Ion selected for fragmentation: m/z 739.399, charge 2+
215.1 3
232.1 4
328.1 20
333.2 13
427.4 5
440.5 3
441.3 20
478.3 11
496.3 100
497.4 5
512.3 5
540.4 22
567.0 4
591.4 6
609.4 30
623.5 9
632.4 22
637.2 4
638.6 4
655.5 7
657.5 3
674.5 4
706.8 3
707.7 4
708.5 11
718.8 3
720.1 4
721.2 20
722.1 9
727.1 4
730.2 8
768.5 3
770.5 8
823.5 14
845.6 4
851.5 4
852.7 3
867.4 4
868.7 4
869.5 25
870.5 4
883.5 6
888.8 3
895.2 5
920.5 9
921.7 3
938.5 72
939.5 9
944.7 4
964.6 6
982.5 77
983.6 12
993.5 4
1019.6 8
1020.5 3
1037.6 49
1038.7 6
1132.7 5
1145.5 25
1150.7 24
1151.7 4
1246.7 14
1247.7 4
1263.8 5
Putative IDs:
  DVILVDDVLYTGR (prob. 0.99)
Mods: none | Monoisotopic mass: 1476.7824 Da | Share of listed intensity explained: 85% | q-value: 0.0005
Peak assignments: 232.1 y2; 333.2 y3; 496.3 y4; 609.4 y5; 708.5 y6; 823.5 y7; 938.5 y8; 1037.6 y9; 1150.7 y10; 1263.8 y11; 632.4 y11(2+); 328.1 b3; 441.3 b4; 540.4 b5; 655.5 b6; 770.5 b7; 869.5 b8; 982.5 b9; 1145.5 b10; 1246.7 b11; 478.3 y4-H2O; 591.4 y5-H2O; 920.5 y8-H2O; 1019.6 y9-H2O; 1132.7 y10-H2O; 623.5 y11-H2O(2+); 851.5 b8-H2O; 964.6 b9-H2O; 512.3 a5; 730.2 parent-H2O(2+); 497.4 y4 13C; 852.7 b8-H2O 13C; 870.5 b8 13C; 921.7 y8-H2O 13C; 939.5 y8 13C; 983.6 b9 13C; 1038.7 y9 13C; 1151.7 y10 13C; 1247.7 b11 13C

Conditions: Proteolytic enzyme: trypsin. Measured on LTQ Orbitrap Velos (CID). Low-resolution MS/MS; allow 0.5 m/z on fragment masses.